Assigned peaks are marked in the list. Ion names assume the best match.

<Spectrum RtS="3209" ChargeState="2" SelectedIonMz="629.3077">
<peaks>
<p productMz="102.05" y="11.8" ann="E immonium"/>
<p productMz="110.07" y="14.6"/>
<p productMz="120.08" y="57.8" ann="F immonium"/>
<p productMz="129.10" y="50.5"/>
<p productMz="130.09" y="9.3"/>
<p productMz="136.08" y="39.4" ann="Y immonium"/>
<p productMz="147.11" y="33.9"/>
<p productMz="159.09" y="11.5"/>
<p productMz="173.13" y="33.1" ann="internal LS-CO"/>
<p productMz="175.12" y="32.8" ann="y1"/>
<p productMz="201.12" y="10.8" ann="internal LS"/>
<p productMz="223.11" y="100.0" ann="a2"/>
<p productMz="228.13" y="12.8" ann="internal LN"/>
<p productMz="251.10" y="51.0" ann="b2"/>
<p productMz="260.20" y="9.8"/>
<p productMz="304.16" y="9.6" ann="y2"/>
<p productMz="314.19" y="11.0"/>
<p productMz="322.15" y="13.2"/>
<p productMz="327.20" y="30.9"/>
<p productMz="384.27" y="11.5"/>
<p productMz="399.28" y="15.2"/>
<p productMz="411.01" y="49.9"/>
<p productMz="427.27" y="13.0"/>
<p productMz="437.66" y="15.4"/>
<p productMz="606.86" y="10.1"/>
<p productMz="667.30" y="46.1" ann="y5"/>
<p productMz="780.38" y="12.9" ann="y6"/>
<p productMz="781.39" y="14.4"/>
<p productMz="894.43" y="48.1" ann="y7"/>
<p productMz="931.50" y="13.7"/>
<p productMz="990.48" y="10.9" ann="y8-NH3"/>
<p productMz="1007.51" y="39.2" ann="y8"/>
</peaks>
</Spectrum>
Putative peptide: SYLNLSFEER
Reliability: near certain, 99%
PTMs: none | Calculated monoisotopic mass: 1256.6037 Da | Share of listed intensity explained: 61% | Protein match: Centromere DNA-binding protein complex CBF3 subunit A (CBF2, P32504) | Organism: Saccharomyces cerevisiae | Stretches of unproven order: S1-Y2, S6-E8

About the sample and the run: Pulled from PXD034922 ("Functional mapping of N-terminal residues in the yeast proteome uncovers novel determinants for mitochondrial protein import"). Taxon: Saccharomyces cerevisiae. Conditions of this sample: strain: BY4741; material: cells; genotype: NAT3-protein A tagged; treatment: bait Nat3p (NatB); extract: IgG affinity purification of translating ribosomes (sel-TRAP). Proteolytic enzyme: trypsin. The instrument in this experiment was Q Exactive; ions were fragmented by HCD.